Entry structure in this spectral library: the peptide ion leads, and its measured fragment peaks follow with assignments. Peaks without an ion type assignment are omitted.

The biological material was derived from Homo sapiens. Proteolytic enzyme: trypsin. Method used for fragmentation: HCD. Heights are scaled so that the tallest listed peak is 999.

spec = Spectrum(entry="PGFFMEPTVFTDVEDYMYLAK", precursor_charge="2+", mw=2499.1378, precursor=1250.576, masses=[205.097, 218.150, 261.090, 274.155, 302.149, 331.234, 352.165, 421.223, 449.218, 494.297, 552.265, 580.259, 625.335, 661.315, 681.305, 709.300, 788.401, 903.430, 988.468, 1006.466, 1032.469, 1131.551, 1153.547, 1347.615, 1369.620, 1494.676, 1712.753, 1713.742, 1791.846, 1920.905, 1921.903, 2051.928], heights=[100, 151, 103, 126, 908, 153, 123, 571, 613, 219, 165, 406, 172, 145, 211, 825, 296, 138, 138, 222, 129, 149, 129, 219, 98, 353, 110, 149, 999, 178, 228, 100], annotation=["GF internal", "y2", "ME internal", "a3", "b3", "y3", "GFF internal", "a4", "b4", "y4", "a5", "b5", "y5", "PTVFTD internal", "a6", "b6", "y6", "y7", "b9-H2O", "b9", "y8", "y9", "b10", "y11", "b12", "y12", "b15", "b15 isotope", "y15", "y16", "y16 isotope", "y17"])
Probability correct: 0.99